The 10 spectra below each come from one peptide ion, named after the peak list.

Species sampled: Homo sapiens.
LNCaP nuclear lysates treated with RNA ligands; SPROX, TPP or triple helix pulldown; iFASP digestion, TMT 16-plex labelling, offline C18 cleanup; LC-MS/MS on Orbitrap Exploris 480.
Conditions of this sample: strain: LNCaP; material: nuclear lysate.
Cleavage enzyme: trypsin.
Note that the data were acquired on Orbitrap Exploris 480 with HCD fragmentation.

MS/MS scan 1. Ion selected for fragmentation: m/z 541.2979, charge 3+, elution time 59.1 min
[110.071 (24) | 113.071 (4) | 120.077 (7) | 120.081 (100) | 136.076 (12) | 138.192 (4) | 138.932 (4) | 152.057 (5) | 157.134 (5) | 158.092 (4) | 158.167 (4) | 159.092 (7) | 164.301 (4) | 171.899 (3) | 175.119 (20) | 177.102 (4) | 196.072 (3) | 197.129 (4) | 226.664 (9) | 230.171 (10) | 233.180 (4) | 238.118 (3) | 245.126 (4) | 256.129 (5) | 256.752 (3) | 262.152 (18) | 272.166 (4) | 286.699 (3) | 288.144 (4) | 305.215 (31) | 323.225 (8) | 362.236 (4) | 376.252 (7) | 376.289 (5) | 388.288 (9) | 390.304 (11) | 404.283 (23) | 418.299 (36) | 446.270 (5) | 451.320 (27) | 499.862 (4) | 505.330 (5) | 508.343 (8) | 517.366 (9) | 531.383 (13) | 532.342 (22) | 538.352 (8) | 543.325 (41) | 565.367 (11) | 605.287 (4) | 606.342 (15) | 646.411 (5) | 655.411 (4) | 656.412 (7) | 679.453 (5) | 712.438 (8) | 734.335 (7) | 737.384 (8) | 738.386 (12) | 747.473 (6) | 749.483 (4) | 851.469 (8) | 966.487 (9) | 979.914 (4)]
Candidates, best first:
* (tmtpro)-LNFGDDIPSALR (prob. 99%)
Formula: C66[13C]7H117N17[15N]2O22 | Monoisotopic mass: 1620.8796 Da | Protein match: E3 ubiquitin-protein ligase CHIP (STUB1, Q9UNE7) | Observed mass: 1620.872 Da
Ion assignments:
ion	m/z
y1	175.119
y4	446.270
y5	543.325
y5^2	272.166
y6	656.412
b1	418.299
b2	532.342
b6	966.487
y1-NH3	158.092
a1	390.304
internal-PSA-H2O	238.118
internal-PSA	256.129
imm(F)	120.081
intact tag	305.215

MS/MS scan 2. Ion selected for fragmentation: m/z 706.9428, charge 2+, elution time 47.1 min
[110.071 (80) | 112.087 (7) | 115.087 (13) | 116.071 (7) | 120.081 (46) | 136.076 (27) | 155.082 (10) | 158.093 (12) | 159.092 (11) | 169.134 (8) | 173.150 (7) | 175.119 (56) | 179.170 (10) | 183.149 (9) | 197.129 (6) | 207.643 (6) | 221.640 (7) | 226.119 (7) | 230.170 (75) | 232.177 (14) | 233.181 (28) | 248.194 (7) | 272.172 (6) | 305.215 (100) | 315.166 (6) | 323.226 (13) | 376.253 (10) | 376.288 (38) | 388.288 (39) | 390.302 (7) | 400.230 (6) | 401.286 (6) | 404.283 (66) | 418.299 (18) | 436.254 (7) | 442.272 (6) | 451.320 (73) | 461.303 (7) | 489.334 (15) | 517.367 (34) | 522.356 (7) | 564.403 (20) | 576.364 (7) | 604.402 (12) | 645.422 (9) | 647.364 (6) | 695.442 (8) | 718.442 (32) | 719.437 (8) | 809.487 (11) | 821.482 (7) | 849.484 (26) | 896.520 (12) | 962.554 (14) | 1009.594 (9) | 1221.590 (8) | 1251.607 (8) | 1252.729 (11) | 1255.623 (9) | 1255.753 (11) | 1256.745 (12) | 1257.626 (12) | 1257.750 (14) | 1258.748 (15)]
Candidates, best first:
* (tmtpro)-VLSNMIK(tmtpro) (prob. 99%)
Formula: C51[13C]14H115N11[15N]4O16S | Monoisotopic mass: 1411.8718 Da | Protein match: Ribosome biogenesis protein NSA2 homolog (NSA2, O95478) | Observed mass: 1411.871 Da
Ion assignments:
ion	m/z
y1	451.320
y2	564.403
y3	695.442
y4	809.487
y5	896.520
y6	1009.594
b1	404.283
b2	517.367
b3	604.402
b4	718.442
b5	849.484
a1	376.288
a5	821.482
internal-LSN	315.166
intact tag	305.215

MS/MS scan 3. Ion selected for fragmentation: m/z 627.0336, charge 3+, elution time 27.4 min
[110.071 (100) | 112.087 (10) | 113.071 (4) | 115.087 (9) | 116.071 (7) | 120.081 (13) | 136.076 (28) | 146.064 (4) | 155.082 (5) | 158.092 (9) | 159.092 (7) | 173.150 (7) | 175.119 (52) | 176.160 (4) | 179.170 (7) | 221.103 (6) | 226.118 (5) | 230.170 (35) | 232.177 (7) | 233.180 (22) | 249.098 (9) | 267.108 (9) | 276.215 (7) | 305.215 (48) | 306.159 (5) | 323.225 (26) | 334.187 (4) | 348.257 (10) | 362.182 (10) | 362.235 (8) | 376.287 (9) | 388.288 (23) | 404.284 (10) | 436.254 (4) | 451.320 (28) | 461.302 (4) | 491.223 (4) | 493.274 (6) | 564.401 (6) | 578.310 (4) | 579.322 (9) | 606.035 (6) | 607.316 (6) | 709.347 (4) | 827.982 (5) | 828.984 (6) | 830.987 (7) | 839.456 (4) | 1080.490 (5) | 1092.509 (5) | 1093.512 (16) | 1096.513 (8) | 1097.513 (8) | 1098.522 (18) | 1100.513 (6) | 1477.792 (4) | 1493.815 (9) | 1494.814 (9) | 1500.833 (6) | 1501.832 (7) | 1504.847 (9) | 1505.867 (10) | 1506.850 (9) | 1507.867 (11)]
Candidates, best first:
* (tmtpro)-GMNM(ox)K(tmtpro)EIK(tmtpro) (prob. 90%)
Formula: C63[13C]21H146N14[15N]6O22S2 | Monoisotopic mass: 1878.0889 Da | Protein match: RNA-binding protein 28 (RBM28, Q9NW13) | Observed mass: 1878.079 Da
Ion assignments:
ion	m/z
y1	451.320
y2	564.401
b1	362.235
b2	493.274
b3	607.316
y7-NH3	1500.833
a3	579.322
intact tag	305.215
y7-NH3 isotope	1501.832

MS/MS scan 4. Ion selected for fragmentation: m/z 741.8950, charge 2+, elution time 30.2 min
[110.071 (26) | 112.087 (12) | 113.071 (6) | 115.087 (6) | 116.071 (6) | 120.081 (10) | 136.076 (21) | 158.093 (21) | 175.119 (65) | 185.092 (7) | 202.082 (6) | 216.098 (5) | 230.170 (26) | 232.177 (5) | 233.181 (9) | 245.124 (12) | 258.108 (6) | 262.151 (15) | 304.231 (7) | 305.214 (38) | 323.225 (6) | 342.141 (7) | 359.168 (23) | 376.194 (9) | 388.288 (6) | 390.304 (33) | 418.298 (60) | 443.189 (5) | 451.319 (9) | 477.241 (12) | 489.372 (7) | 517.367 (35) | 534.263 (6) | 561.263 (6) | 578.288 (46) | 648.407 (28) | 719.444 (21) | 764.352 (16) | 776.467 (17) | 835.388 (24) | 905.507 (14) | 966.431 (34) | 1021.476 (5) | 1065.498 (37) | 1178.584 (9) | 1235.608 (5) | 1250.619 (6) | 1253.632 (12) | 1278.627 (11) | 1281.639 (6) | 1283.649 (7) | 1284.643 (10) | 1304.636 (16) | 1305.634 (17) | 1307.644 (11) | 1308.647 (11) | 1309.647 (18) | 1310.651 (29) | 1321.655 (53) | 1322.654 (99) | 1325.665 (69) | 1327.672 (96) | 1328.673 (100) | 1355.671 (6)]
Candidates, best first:
* (tmtpro)-LVMAGETTNSR (prob. 99%)
Formula: C55[13C]7H108N16[15N]2O21S | Monoisotopic mass: 1481.7833 Da | Protein match: DNA (cytosine-5)-methyltransferase 1 (DNMT1, P26358) | Observed mass: 1481.775 Da
Ion assignments:
ion	m/z
y1	175.119
y2	262.151
y3	376.194
y4	477.241
y5	578.288
y7	764.352
y8	835.388
y9	966.431
y10	1065.498
b1	418.298
b2	517.367
b3	648.407
b4	719.444
b5	776.467
b6	905.507
y1-NH3	158.093
y2-NH3	245.124
y3-NH3	359.168
y5-NH3	561.263
a1	390.304
a2	489.372
internal-AGE	258.108
imm(R-NH3)	112.087
intact tag	305.214

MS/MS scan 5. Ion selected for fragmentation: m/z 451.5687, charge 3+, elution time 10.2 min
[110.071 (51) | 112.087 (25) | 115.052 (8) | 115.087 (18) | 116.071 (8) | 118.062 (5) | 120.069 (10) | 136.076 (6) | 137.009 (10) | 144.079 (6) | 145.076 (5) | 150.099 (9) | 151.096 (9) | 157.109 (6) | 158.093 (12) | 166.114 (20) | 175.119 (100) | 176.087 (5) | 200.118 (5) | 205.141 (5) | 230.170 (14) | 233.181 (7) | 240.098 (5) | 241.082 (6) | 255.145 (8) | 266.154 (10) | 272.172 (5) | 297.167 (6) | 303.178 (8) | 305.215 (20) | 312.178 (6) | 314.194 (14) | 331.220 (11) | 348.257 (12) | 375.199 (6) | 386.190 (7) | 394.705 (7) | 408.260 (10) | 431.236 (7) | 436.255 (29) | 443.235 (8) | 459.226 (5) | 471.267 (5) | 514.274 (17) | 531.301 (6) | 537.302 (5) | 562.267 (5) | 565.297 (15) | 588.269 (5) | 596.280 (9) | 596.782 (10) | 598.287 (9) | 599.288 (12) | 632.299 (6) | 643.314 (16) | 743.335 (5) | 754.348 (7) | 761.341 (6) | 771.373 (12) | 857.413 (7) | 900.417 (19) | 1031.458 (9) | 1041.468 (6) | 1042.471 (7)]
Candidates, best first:
* (tmtpro)-MEQEAERR (prob. 99%)
Formula: C48[13C]7H94N16[15N]2O19S | Monoisotopic mass: 1351.6839 Da | Protein match: RNA-binding protein 25 (RBM25, P49756) | Observed mass: 1351.684 Da
Ion assignments:
ion	m/z
y1	175.119
y2	331.220
y2^2	166.114
y4	531.301
y4^2	266.154
y6^2	394.705
y7^2	459.226
b1	436.255
b2	565.297
y1-H2O	157.109
y1-NH3	158.093
y2-NH3	314.194
y3-NH3	443.235
y4-NH3	514.274
y5-NH3	643.314
y6-NH3	771.373
y6-NH3^2	386.190
y7-NH3	900.417
a1	408.260
a2	537.302
imm(R-NH3)	112.087
intact tag	305.215

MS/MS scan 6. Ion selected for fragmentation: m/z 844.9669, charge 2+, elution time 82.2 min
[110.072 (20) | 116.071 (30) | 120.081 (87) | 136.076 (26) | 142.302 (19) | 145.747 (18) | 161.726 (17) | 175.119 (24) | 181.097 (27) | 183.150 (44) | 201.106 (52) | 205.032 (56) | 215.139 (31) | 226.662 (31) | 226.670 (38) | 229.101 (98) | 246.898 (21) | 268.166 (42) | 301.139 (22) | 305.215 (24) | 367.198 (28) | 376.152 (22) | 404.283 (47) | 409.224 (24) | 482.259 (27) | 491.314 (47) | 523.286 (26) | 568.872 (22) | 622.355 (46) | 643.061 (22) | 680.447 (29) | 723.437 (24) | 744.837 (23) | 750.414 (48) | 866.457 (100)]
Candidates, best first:
* (tmtpro)-VSPYDPIGLPMVP (prob. 90%)
Formula: C73[13C]7H126N14[15N]2O21S | Monoisotopic mass: 1687.9180 Da | Protein match: Serine/threonine-protein kinase VRK3 (VRK3, Q8IV63) | Observed mass: 1687.919 Da
Ion assignments:
ion	m/z
y1	116.071
y2	215.139
b1	404.283
b2	491.314
b5	866.457
internal-PIG	268.166
internal-PYD	376.152
imm(Y)	136.076
intact tag	305.215

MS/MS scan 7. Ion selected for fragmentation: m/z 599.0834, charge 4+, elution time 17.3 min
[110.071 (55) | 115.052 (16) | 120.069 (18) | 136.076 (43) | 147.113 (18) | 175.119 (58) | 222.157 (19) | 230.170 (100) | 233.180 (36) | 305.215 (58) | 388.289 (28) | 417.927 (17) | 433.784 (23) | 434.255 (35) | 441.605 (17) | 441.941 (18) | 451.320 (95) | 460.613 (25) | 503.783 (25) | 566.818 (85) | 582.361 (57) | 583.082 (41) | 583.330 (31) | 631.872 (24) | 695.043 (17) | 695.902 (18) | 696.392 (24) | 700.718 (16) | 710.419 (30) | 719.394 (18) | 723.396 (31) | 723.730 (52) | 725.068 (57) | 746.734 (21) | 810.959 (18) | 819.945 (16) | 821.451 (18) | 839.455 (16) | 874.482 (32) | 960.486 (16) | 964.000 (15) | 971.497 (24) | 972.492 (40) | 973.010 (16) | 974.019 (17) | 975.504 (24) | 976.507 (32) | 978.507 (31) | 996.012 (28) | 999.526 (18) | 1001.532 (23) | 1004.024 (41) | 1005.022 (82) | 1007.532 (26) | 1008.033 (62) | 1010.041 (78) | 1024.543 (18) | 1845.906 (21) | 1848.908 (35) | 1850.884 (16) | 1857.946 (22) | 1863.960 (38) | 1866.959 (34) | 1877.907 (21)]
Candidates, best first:
* (tmtpro)-EK(tmtpro)QREQM(ox)EQMK(tmtpro) (prob. 99%)
Formula: C82[13C]21H176N22[15N]6O31S2 | Monoisotopic mass: 2392.3024 Da | Protein match: Protein FAM50A (FAM50A, Q14320) | Observed mass: 2392.304 Da
Ion assignments:
ion	m/z
y1	451.320
y2	582.361
y3	710.419
y4	839.455
b1	434.255
b2^2	433.784
y4-H2O	821.451
b5-NH3^2	631.872
b6-NH3^2	695.902
p-CH4SO^4	583.082
intact tag	305.215
p-CH4SO^4 isotope	583.330

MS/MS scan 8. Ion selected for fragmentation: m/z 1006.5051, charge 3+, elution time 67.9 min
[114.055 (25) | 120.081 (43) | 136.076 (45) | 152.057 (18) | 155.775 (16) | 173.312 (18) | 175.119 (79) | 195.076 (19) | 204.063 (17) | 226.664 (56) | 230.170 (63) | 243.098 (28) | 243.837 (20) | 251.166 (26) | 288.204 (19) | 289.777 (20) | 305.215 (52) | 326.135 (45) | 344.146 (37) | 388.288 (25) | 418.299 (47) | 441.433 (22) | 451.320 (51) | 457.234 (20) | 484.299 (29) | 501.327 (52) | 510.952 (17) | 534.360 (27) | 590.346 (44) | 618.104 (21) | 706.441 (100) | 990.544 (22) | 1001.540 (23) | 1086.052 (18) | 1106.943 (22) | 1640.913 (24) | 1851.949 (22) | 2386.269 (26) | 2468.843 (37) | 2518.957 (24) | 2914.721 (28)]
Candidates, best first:
* (ac)-AETLEFNDVYQEVK(tmtpro)GSMNDGRLR (prob. 90%)
Formula: C123[13C]7H206N34[15N]2O44S | Monoisotopic mass: 3016.4885 Da | Protein match: FACT complex subunit SSRP1 (SSRP1, Q08945) | Observed mass: 3016.493 Da
Ion assignments:
ion	m/z
y1	175.119
y2	288.204
y4	501.327
y4^2	251.166
b1	114.055
b2	243.098
b3	344.146
b4	457.234
y4-NH3	484.299
b3-H2O	326.135
imm(F)	120.081
imm(Y)	136.076
intact tag	305.215

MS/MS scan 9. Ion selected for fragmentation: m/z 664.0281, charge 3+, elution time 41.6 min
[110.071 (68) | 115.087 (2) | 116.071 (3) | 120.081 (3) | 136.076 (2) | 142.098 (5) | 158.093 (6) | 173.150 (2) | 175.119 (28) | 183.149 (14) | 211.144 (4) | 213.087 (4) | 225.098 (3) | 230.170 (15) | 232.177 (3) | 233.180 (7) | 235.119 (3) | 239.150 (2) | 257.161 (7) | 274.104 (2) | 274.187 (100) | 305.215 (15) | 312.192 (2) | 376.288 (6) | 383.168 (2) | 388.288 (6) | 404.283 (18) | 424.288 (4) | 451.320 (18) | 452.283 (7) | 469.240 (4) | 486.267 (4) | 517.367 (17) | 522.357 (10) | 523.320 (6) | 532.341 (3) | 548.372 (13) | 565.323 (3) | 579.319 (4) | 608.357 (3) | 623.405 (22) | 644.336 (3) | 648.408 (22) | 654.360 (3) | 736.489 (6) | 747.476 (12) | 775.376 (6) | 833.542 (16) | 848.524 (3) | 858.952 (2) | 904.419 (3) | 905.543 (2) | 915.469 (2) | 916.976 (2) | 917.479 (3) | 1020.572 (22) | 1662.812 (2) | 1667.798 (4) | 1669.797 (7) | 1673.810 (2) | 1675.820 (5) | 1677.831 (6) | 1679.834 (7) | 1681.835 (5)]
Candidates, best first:
* (tmtpro)-FAMK(tmtpro)EMGTPDVR (prob. 99%)
Formula: C75[13C]14H146N18[15N]4O24S2 | Monoisotopic mass: 1989.0673 Da | Protein match: Large ribosomal subunit protein eL31 (RPL31, P62899) | Observed mass: 1989.062 Da
Ion assignments:
ion	m/z
y1	175.119
y2	274.187
y4	486.267
y6	644.336
y7	775.376
y8	904.419
b1	452.283
b2	523.320
b3	654.360
b5^2	608.357
b10^2	858.952
y1-NH3	158.093
y2-NH3	257.161
y4-NH3	469.240
a1	424.288
imm(F)	120.081
intact tag	305.215

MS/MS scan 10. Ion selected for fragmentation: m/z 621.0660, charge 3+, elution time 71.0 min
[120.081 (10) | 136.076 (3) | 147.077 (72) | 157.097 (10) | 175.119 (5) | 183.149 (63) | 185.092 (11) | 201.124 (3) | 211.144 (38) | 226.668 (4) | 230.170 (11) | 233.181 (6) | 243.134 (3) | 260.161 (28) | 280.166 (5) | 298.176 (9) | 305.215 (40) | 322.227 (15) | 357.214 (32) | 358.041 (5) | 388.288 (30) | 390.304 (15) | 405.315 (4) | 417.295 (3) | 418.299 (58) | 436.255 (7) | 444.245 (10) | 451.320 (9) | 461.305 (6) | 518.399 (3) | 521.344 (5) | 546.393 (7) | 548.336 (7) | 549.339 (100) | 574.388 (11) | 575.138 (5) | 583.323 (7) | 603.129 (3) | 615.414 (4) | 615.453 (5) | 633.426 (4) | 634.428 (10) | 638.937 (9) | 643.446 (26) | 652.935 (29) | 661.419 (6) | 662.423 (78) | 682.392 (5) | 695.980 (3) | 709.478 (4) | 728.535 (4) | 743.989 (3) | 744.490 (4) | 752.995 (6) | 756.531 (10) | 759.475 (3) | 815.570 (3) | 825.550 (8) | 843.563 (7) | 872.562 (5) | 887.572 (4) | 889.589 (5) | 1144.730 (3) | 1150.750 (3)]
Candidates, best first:
* (tmtpro)-IMIPLK(tmtpro)ISPLQ (prob. 99%)
Formula: C75[13C]14H155N15[15N]4O20S | Monoisotopic mass: 1860.1768 Da | Protein match: Protein NipSnap homolog 1 (NIPSNAP1, Q9BPW8) | Observed mass: 1860.176 Da
Ion assignments:
ion	m/z
y1	147.077
y2	260.161
y3	357.214
y4	444.245
b1	418.299
b2	549.339
b3	662.423
b4	759.475
b5	872.562
b6^2	652.935
b7^2	709.478
b8^2	752.995
y2-NH3	243.134
b8-H2O^2	743.989
a1	390.304
a2	521.344
a3	634.428
internal-SP-CO	157.097
internal-IP-CO	183.149
internal-SP	185.092
internal-IS	201.124
internal-IP	211.144
internal-ISP-H2O	280.166
internal-ISP	298.176
internal-LK(tmtpro)-CO	518.399
internal-LK(tmtpro)	546.393
internal-K(tmtpro)IS-H2O	615.414
internal-K(tmtpro)IS	633.426
internal-PLK(tmtpro)	643.446
internal-IPLK(tmtpro)	756.531
internal-PLK(tmtpro)IS	843.563
intact tag	305.215
b8-H2O^2 isotope	744.490